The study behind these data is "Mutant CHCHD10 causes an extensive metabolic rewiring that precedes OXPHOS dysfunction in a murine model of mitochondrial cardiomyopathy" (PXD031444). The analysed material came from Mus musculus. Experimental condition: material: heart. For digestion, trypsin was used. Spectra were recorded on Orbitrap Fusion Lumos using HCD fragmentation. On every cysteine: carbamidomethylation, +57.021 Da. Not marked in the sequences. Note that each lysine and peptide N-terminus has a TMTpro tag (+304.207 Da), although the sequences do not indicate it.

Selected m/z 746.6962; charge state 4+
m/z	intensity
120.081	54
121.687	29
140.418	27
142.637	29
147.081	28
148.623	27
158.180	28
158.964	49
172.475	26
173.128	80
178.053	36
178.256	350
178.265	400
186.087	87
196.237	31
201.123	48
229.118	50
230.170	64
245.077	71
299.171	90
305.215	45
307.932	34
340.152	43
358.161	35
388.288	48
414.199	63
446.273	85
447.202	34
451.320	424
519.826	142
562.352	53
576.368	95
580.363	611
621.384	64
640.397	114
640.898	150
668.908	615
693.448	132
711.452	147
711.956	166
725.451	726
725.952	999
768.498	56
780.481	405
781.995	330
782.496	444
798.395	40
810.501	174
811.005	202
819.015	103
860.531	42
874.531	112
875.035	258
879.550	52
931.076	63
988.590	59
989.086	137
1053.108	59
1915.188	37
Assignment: AKTELQGLIGQLDEVSLEK (0.99)
Elemental formula: C114[13C]21H230N26[15N]6O41; Calculated monoisotopic mass: 2982.7423 Da; Precursor mass error: +4.5 ppm; Cleavages seen: 15 of 18; Taxon: Mus musculus
Assigned peaks: 451.32 (y1 +K); 580.36 (y2 +E); 693.45 (y3 +L); 780.48 (y4 +S); 879.55 (y5 +V); 519.83 (b4^2+); 576.37 (b5^2+ +L); 640.40 (b6^2+ +Q); 668.91 (b7^2+ +G); 725.45 (b8^2+ +L); 782.00 (b9^2+ +I); 810.50 (b10^2+ +G); 874.53 (b11^2+ +Q); 931.08 (b12^2+ +L); 988.59 (b13^2+ +D); 1053.11 (b14^2+ +E); 562.35 (y2-18); 173.13 (int(SL-28)); 186.09 (int(QG)); 201.12 (int(SL)); 229.12 (int(LD)); 245.08 (int(DE)); 299.17 (int(LQG)); 340.15 (int(LDE-18)); 358.16 (int(LDE)); 414.20 (int(GQLD)); 305.22 (intact tag); 640.90 (b6^2+ 13C); 725.95 (b8^2+ 13C); 782.50 (b9^2+ 13C); 811.01 (b10^2+ 13C); 989.09 (b13^2+ 13C)